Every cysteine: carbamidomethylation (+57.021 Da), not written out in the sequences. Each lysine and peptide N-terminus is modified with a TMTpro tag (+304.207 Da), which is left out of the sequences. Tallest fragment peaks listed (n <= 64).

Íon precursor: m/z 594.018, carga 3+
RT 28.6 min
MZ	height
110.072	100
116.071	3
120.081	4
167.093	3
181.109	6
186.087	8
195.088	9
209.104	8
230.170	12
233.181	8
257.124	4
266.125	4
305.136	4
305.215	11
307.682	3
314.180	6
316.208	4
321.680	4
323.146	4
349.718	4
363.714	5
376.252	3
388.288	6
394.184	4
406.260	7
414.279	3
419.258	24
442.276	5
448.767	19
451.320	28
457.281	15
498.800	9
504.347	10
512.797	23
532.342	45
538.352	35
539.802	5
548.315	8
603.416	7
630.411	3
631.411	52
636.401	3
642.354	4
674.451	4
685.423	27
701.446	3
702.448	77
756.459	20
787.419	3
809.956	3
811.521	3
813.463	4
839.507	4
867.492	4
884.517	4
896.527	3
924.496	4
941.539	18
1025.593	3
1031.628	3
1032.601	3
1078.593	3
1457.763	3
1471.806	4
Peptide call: NLVAHGQAFSK (confident)
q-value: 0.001 | Protein's organism: Homo sapiens
What each peak is: imm(H) 110.072; imm(F) 120.081; int(HG-CO) 167.093; int(AH-CO) 181.109; int(GQ) 186.087; int(HG) 195.088; int(AH) 209.104; int(GQA) 257.124; int(AHG) 266.125; tag ion 305.215; int(HGQ) 323.146; int(AHGQ) 394.184; b1 419.258; b6++ 448.767; y1 451.320; a2 504.347; b7++ 512.797; b2 532.342; y2 538.352; y7++ 539.802; b8++ 548.315; a3 603.416; b3 631.411; a4 674.451; y3 685.423; b4 702.448; y4 756.459; b5 839.507; y5-NH3 867.492; y5 884.517; b6 896.527; y6 941.539; y7 1078.593

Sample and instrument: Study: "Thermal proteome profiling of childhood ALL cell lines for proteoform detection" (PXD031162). Source species: Homo sapiens. Recorded for this sample: material: cells; health: childhood B cell precursor acute lymphoblastic leukemia; extract: soluble protein after heat treatment; fraction: 56. Enzymatic digestion was performed using trypsin. Which instrument and fragmentation? Q Exactive HF and HCD.